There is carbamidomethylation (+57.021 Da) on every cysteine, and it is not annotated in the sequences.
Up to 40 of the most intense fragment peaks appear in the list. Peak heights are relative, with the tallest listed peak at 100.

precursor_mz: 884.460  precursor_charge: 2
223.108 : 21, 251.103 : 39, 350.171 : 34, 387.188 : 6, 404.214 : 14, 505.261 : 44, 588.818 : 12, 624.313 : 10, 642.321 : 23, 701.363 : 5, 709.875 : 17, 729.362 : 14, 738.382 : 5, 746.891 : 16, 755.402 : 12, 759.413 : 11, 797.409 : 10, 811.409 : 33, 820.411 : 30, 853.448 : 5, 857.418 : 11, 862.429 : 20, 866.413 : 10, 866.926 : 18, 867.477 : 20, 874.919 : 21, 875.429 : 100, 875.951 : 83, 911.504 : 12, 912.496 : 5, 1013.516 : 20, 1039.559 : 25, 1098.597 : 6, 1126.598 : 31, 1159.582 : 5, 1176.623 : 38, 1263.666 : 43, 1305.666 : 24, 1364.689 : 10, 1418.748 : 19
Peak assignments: 875.951: prec-NH3 2+, 505.261: y4, 1263.666: b10, 251.103: b2, 1176.623: y9, 350.171: b3, 811.409: b13 2+, 1126.598: b9, 1039.559: y8, 1305.666: y10, 642.321: y5, 223.108: a2, 1013.516: b8, 1418.748: y11, 709.875: y11 2+, 746.891: b12 2+, 729.362: b6, 404.214: y3, 911.504: y7, 755.402: y6, 588.818: y9 2+, 759.413: y12 2+, 857.418: b7, 624.313: y5-H2O, 387.188: y3-NH3, 738.382: y6-NH3, 701.363: y11-NH3 2+
Shortlist:
- SYVLEHQRIHTQEK (99%)
Mods: none | Monoisotopic mass: 1766.9064 Da | Protein match: Zinc finger protein 445 (ZNF445, P59923) | Location: 610-623 | Residues the ladder does not order: S1-Y2

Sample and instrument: This one is from Homo sapiens. Conditions of this sample: strain: U2OS; treatment: hydroxyurea; time: 24 h; extract: His10-SUMO-2 conjugate purification (denaturing). The proteins had been digested by trypsin. Fragmentation by HCD.